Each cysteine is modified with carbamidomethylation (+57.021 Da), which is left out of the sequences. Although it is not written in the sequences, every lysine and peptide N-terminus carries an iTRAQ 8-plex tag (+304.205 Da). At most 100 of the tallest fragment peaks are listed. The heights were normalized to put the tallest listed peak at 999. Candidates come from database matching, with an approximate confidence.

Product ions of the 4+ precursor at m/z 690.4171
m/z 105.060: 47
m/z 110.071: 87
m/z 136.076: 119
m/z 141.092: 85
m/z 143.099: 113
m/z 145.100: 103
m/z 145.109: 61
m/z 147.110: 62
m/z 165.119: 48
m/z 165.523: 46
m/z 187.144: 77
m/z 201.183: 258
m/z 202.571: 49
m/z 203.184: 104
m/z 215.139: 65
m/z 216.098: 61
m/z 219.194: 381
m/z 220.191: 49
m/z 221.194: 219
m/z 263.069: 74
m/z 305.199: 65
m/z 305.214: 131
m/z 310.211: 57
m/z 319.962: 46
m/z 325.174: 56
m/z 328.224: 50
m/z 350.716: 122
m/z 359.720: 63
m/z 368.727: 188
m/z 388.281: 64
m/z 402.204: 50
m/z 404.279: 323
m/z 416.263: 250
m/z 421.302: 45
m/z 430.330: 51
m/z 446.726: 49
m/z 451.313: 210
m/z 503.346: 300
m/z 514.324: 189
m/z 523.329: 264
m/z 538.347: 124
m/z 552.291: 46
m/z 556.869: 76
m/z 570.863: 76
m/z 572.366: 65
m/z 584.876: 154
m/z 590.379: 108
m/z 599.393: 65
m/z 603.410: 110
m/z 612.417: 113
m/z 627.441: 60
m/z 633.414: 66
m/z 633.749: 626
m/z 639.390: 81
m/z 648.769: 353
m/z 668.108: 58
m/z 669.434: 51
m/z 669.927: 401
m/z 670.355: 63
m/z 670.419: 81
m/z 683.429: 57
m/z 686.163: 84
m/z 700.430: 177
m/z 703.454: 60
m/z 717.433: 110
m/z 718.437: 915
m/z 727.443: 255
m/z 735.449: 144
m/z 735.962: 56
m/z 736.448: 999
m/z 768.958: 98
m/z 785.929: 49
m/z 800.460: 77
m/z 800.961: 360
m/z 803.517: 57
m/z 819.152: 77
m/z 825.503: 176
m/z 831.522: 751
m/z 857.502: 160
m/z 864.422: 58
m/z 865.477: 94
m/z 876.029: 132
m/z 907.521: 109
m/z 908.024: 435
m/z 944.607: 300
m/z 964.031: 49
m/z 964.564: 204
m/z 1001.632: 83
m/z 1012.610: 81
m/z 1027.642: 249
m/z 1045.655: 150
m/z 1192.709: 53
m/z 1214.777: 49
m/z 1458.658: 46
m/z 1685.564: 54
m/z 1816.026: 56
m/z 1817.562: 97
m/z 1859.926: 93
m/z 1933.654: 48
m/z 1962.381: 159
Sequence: VVSQLLTLM[+15.9949]DGLKPTSK [almost certain, 99%]
Modified residues: oxidation on M9 | Monoisotopic mass: 2757.6442 Da | Mass error: -1.8 ppm | Bond coverage: 15 of 16 | Measured neutral mass: 2757.639 Da | Order not fixed by the main ion series: G11-L12
Ion assignments:
mz,ion
736.448,y4
718.437,b4
831.522,b5
908.024,y11++
669.927,y7++
800.961,y9++
404.279,b1
944.607,b6
503.346,b2
727.443,y8++
1027.642,b7-H2O
451.313,y1
964.564,y12++
368.727,y4++
700.430,b4-H2O
825.503,y10-CH4SO++
857.502,y10++
584.876,y5++
1045.655,b7
876.029,y11-CH4SO++
305.214,cleaved tag
538.347,y2
603.410,int(GLK)
590.379,b3
768.958,y9-CH4SO++
686.163,prec-NH3++++
670.419,y7++ iso1
639.390,y3
187.144,int(LT-CO)
263.069,int(M[+15.9949]D)
215.139,int(LT)
572.366,b3-H2O
359.720,y4-H2O++
216.098,int(SQ)
803.517,a5
310.211,int(LLT-H2O)
328.224,int(LLT)

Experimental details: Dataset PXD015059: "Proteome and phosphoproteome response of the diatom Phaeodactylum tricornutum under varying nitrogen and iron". The sample is from Phaeodactylum tricornutum. The sample: material: cells; fraction: fraction 3. Instrument: LTQ Orbitrap Velos.